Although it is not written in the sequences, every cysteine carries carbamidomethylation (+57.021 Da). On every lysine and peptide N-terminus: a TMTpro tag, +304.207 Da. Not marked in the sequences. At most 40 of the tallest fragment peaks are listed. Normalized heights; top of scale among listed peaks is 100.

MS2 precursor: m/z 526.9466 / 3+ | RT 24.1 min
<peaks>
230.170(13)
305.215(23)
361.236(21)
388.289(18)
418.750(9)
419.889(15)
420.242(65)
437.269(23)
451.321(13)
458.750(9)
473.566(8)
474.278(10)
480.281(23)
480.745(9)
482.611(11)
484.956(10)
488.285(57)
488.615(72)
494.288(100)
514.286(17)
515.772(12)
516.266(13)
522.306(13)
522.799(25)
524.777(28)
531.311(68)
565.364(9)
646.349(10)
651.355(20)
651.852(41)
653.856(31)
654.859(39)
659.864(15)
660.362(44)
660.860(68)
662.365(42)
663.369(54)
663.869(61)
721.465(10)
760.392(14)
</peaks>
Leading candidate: DS[+79.9663]RDRNK
How sure: 99%
Modifications: phosphorylation on S2; Theoretical neutral mass: 1577.8172 Da; Error: +0.5 ppm; Share of listed intensity explained: 36%; Species: Plasmodium falciparum; Precursor neutral mass: 1577.818 Da; Order not shown by the fragments: S2-R3
Fragment matches: [(305.215, "tag ion"), (361.236, "y(3)^2"), (418.750, "y(4)^2"), (420.242, "b(1)"), (451.321, "y(1)"), (458.750, "b(5)-H3PO4^2"), (488.285, "y(5)-NH3^2"), (494.288, "p-H3PO4^3"), (515.772, "b(6)-H3PO4^2"), (531.311, "y(6)-H3PO4^2"), (565.364, "y(2)"), (721.465, "y(3)"), (760.392, "b(4)-H3PO4")]

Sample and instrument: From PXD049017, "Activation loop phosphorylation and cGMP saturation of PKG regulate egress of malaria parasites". The sample was obtained from Plasmodium falciparum 3D7. The sample: strain: 3D7; material: schizonts; treatment: compound 2 for 2 h then washout for 15 min; extract: phosphopeptides (SMOAC TiO2 and Fe-NTA), high pH reversed-phase fraction; tmt mix: PKG-GFP control, pkg T695A and pkg T695E lines (rapamycin treated), 3 biological x 2 technical replicates; fraction: 4. Digested with trypsin. Setup: Orbitrap Eclipse, HCD.